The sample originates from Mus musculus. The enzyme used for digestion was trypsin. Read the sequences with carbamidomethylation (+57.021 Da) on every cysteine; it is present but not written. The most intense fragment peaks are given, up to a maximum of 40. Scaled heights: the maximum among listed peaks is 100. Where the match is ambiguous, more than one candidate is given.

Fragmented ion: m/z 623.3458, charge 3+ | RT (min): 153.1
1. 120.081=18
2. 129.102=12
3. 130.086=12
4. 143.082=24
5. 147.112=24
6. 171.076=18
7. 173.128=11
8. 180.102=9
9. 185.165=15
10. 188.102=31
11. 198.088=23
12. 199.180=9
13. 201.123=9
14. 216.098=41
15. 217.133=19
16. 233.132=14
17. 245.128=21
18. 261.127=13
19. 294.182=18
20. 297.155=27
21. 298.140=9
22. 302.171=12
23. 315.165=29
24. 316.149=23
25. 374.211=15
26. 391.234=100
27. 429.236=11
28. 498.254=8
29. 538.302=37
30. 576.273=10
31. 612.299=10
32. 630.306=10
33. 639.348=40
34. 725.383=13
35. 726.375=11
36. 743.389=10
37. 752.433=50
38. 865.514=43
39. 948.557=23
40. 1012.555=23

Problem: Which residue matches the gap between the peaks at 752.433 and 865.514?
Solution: It works out to 113.081, which fits leucine or isoleucine (L/I) (residue mass 113.084).

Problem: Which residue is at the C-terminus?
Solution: K, that is, lysine.

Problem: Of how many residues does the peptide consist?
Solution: Residue count: 16.

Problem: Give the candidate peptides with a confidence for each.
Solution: NTVISDLLM(ox)ILTFPFK (confidence 0.99)

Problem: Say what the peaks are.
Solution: 120.081 immonium F, 129.102 y1-H2O, 130.086 y1-NH3, 147.112 y1, 173.128 internal TV-CO, 188.102 a2, 198.088 b2-H2O, 201.123 internal TV, 216.098 b2, 217.133 internal FP-CO, 233.132 internal LM(ox)-CO, 245.128 internal FP, 261.127 internal LM(ox), 294.182 y2, 297.155 b3-H2O, 298.140 b3-NH3, 315.165 b3, 316.149 internal ISD, 374.211 y3-NH3, 391.234 y3, 429.236 internal ISDL, 498.254 b5-NH3, 538.302 y4, 612.299 b6-H2O, 630.306 b6, 639.348 y5, 725.383 b7-H2O, 726.375 b7-NH3, 743.389 b7, 752.433 y6, 865.514 y7, 948.557 y8-CH4SO, 1012.555 y8

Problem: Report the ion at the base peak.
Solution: m/z 391.234 is y3: the last 3 residues (PFK), charge 1+.

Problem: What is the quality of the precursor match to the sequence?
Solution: Against the calculated m/z of 623.3461, the error is -0.5 ppm.